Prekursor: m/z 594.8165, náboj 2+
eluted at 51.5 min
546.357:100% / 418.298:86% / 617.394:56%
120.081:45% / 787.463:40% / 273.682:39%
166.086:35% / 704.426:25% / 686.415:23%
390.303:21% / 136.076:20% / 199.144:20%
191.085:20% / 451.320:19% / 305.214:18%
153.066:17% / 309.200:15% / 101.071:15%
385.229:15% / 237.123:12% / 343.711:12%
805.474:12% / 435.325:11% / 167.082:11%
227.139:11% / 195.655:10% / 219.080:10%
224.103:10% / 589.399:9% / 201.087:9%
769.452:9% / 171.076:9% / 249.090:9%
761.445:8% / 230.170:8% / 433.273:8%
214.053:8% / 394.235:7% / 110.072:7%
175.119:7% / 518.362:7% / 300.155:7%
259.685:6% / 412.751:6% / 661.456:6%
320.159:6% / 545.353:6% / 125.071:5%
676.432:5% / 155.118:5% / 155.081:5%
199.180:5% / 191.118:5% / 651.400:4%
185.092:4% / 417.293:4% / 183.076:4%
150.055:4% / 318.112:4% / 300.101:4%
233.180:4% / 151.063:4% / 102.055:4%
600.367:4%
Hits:
  [+304.2071]-IQASTM[+15.9949]AF (almost certain, 99%)
Formula: C46[13C]7H86N10[15N]2O16S
Calculated mass: 1187.6181 Da
Precursor error: +0.3 ppm
Share of listed intensity explained: 59%
Source protein: Transgelin-2 (TAGLN2, P37802)
Protein's organism: Homo sapiens
Measured neutral mass: 1187.618 Da
Specificity: one end was not made by the enzyme
Residues the ladder does not order: none
Peaks accounted for: 546.357 b2; 418.298 b1; 617.394 b3; 120.081 immonium F; 787.463 b5-H2O; 166.086 y1; 704.426 b4; 686.415 b4-H2O; 390.303 a1; 191.085 M[+15.9949]A-CO internal; 305.214 cleaved tag; 101.071 immonium Q; 237.123 y2; 805.474 b5; 219.080 M[+15.9949]A internal; 589.399 a3; 249.090 TM[+15.9949] internal; 518.362 a2; 320.159 y3-CH4SO; 676.432 a4; 600.367 b3-NH3

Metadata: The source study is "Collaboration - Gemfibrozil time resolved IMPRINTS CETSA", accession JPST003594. Sample organism: Homo sapiens. Conditions of this sample: strain: PC3; fraction: 8. Proteins were cut into peptides with trypsin. Note that the data were acquired on Q Exactive with HCD fragmentation.